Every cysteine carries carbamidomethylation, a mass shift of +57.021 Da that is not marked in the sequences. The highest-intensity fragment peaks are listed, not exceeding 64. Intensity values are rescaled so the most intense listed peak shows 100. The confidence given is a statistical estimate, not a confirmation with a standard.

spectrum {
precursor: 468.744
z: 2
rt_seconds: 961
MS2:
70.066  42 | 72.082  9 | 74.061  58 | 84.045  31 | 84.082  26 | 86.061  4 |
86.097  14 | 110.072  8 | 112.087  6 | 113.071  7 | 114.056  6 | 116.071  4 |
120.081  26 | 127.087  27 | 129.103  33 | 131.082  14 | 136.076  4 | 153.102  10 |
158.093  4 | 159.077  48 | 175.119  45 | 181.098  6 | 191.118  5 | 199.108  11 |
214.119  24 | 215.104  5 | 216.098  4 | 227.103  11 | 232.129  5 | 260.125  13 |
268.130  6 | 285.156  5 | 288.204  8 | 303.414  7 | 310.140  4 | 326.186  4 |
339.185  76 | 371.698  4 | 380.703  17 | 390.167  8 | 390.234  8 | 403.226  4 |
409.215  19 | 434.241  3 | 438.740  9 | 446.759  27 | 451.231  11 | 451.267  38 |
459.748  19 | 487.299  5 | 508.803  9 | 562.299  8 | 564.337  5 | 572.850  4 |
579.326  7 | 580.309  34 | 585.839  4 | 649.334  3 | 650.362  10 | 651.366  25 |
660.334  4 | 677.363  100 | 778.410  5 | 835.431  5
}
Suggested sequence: TGTPEYIR (99%)
Mods: none | Formula: C41H65N11O14 | Matched intensity: 63% | Cleavages seen: 7 of 7 | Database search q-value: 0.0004 | From protein: Ammonia monooxygenase, subunit A (amoA, A0A0S4KUL9) | Location: 195-202 | Species: Candidatus Nitrospira
Annotated peaks:
| m/z | ion |
|---|---|
| 677.363 | y5 |
| 339.185 | y5 2+ |
| 74.061 | a1 |
| 159.077 | b2 |
| 175.119 | y1 |
| 70.066 | Imm-P |
| 451.267 | y3 |
| 580.309 | y4 |
| 84.045 | Imm-E-H2O |
| 409.215 | y7-H2O 2+ |
| 380.703 | y6-H2O 2+ |
| 131.082 | a2 |
| 86.097 | Imm-L/I |
| 260.125 | b3 |
| 227.103 | internal PE |
| 199.108 | internal TP |
| 288.204 | y2 |
| 562.299 | y4-H2O |
| 390.167 | internal PEY |
| 181.098 | internal TP-H2O |
| 112.087 | Imm-R-NH3 |
| 778.410 | y6 |
| 835.431 | y7 |
| 232.129 | a3 |
| 158.093 | y1-NH3 |
| 660.334 | y5-NH3 |
| 136.076 | Imm-Y |
| 434.241 | y3-NH3 |

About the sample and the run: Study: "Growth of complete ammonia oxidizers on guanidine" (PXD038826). The sample derives from Candidatus Nitrospira inopinata. Digest: trypsin. Recorded with HCD fragmentation (instrument: Q Exactive HF).